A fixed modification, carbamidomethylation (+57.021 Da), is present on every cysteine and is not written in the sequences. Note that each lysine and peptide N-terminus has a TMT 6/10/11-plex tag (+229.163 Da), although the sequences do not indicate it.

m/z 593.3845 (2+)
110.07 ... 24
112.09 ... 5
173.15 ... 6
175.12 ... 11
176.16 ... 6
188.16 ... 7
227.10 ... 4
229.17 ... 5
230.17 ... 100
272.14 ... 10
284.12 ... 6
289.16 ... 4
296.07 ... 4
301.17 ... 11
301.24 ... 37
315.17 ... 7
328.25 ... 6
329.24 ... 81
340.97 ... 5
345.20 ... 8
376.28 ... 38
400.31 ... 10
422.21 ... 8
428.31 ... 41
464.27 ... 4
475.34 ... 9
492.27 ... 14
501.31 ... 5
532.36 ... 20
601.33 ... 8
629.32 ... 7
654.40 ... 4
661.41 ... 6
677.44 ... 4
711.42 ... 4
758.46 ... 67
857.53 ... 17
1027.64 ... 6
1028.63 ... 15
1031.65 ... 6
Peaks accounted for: 230.17 -> tag ion; 329.24 -> b1; 758.46 -> y5; 428.31 -> b2; 376.28 -> y1; 301.24 -> a1; 532.36 -> y3; 857.53 -> y6; 400.31 -> a2; 475.34 -> y2; 661.41 -> y4; 284.12 -> internal-PEG; 711.42 -> b5; 654.40 -> b4; 227.10 -> internal-PE
Putative IDs: {"VVPEGVK": 0.99}
Elemental formula: C49[13C]8H98N10[15N]2O14 | Calculated monoisotopic mass: 1184.7535 Da | Mass error: +0.8 ppm | Explained intensity: 69% | Bonds covered: 6 of 6 | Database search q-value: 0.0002 | Protein: Complement component 5 (C5, A0A0F6QMJ3) | Residues: 929-935 | Neutral mass: 1184.754 Da | Residues the ladder does not order: none

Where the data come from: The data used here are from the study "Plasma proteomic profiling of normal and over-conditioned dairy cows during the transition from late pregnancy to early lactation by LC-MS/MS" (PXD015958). In terms of species, the sample is from Bos taurus. The sample: strain: Holstein; material: blood plasma. Cleavage enzyme: trypsin. Mass spectrometer used: Q Exactive Plus.